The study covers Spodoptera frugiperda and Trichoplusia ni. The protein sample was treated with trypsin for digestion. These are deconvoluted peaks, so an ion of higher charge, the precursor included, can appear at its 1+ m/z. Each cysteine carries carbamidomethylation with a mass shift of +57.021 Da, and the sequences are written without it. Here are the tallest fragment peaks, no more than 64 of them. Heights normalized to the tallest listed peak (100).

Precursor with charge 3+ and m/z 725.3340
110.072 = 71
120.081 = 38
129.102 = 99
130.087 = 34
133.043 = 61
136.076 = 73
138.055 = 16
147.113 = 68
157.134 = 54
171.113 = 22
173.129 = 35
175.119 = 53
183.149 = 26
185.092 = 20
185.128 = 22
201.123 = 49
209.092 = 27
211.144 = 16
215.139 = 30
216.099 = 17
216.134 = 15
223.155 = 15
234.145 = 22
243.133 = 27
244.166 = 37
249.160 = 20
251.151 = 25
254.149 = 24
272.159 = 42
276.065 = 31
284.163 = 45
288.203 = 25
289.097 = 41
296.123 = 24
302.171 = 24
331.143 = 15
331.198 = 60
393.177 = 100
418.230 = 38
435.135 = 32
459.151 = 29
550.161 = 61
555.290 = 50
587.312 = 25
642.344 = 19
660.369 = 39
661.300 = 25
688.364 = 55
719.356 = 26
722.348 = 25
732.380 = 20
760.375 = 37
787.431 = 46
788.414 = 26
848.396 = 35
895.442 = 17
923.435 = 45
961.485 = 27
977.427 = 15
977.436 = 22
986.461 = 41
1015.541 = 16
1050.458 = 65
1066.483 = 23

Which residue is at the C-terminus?
That is lysine (K).

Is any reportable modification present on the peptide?
Yes, namely oxidation on M12.

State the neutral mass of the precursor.
With 1.00728 as the proton mass, (m/z − 1.00728) × 3 = 2172.980 Da.

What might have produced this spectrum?
HLGIEGDEGSAM(ox)LEDSVSPSK (prob. 0.99)

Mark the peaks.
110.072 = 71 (imm H)
120.081 = 38 (none)
129.102 = 99 (y1-H2O)
130.087 = 34 (y1-NH3)
133.043 = 61 (none)
136.076 = 73 (none)
138.055 = 16 (none)
147.113 = 68 (y1)
157.134 = 54 (none)
171.113 = 22 (none)
173.129 = 35 (none)
175.119 = 53 (none)
183.149 = 26 (none)
185.092 = 20 (none)
185.128 = 22 (none)
201.123 = 49 (none)
209.092 = 27 (none)
211.144 = 16 (none)
215.139 = 30 (none)
216.099 = 17 (internal GSA)
216.134 = 15 (y2-H2O)
223.155 = 15 (a2)
234.145 = 22 (y2)
243.133 = 27 (none)
244.166 = 37 (none)
249.160 = 20 (none)
251.151 = 25 (b2)
254.149 = 24 (none)
272.159 = 42 (none)
276.065 = 31 (none)
284.163 = 45 (internal VSP)
288.203 = 25 (none)
289.097 = 41 (none)
296.123 = 24 (none)
302.171 = 24 (none)
331.143 = 15 (none)
331.198 = 60 (y3)
393.177 = 100 (none)
418.230 = 38 (y4)
435.135 = 32 (none)
459.151 = 29 (none)
550.161 = 61 (none)
555.290 = 50 (none)
587.312 = 25 (none)
642.344 = 19 (none)
660.369 = 39 (none)
661.300 = 25 (none)
688.364 = 55 (none)
719.356 = 26 (y7)
722.348 = 25 (b7)
732.380 = 20 (none)
760.375 = 37 (none)
787.431 = 46 (none)
788.414 = 26 (none)
848.396 = 35 (y8)
895.442 = 17 (none)
923.435 = 45 (none)
961.485 = 27 (y9)
977.427 = 15 (none)
977.436 = 22 (b10-H2O)
986.461 = 41 (none)
1015.541 = 16 (none)
1050.458 = 65 (none)
1066.483 = 23 (b11)

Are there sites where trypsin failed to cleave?
None present.

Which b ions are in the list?
b2, b7 and b11.